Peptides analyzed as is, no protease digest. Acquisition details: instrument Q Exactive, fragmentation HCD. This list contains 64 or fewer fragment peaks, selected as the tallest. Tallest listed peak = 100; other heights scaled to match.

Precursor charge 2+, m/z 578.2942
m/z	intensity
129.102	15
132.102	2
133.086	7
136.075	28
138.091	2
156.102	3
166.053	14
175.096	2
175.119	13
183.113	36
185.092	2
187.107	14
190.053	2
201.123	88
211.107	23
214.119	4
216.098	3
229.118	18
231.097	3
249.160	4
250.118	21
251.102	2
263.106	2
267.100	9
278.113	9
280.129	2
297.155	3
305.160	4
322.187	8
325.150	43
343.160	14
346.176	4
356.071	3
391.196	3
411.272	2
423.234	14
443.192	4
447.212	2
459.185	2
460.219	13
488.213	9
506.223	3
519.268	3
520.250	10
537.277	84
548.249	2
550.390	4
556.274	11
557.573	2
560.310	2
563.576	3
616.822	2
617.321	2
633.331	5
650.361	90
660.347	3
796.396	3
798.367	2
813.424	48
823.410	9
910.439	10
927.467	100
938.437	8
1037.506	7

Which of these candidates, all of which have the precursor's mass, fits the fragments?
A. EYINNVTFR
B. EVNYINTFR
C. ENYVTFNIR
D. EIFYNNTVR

Choice B (EVNYINTFR). In terms of matched b and y ions, the counts are 4 for A, 10 for B, 3 for C and 1 for D.

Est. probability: 0.99
Ions assigned: 136.08 (immonium Y); 175.12 (y1); 201.12 (a2); 211.11 (b2-H2O); 214.12 (int VN); 216.10 (int NT); 229.12 (b2); 250.12 (int NY-CO); 278.11 (int NY); 305.16 (y2-NH3); 322.19 (y2); 325.15 (b3-H2O); 343.16 (b3); 391.20 (int NYI); 423.23 (y3); 488.21 (b4-H2O); 506.22 (b4); 519.27 (y4-H2O); 520.25 (y4-NH3); 537.28 (y4); 633.33 (y5-NH3); 650.36 (y5); 796.40 (y6-NH3); 813.42 (y6); 910.44 (y7-NH3); 927.47 (y7)